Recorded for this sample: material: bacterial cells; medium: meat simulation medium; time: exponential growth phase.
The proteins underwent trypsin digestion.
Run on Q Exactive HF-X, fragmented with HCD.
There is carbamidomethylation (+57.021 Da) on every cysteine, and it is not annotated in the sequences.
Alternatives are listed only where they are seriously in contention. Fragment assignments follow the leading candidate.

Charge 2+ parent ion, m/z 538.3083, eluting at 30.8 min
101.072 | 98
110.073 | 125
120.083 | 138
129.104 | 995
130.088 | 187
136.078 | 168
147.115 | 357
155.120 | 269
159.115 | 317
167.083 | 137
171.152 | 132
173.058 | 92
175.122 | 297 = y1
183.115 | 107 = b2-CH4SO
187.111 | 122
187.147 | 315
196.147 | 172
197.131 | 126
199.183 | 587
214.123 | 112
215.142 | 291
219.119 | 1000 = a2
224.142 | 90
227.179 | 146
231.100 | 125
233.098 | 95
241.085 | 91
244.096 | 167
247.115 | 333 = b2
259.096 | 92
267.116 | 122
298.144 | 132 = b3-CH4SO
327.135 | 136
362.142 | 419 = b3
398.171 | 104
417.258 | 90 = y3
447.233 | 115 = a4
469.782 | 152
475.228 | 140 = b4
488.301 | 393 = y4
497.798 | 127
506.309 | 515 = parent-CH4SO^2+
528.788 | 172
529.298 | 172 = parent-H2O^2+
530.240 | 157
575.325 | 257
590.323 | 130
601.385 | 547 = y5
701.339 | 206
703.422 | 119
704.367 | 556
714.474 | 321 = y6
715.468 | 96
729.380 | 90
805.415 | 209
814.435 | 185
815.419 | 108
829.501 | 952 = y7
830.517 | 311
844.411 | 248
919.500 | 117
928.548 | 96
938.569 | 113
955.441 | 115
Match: M[+15.9949]VDIIANKR
How sure: 99%
Alternative assignments: -
Mods: oxidation on M1
Error: +15.3 ppm
Intensity explained: 37%
Bond coverage: 6 of 8
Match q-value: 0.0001
Neutral mass: 1074.602 Da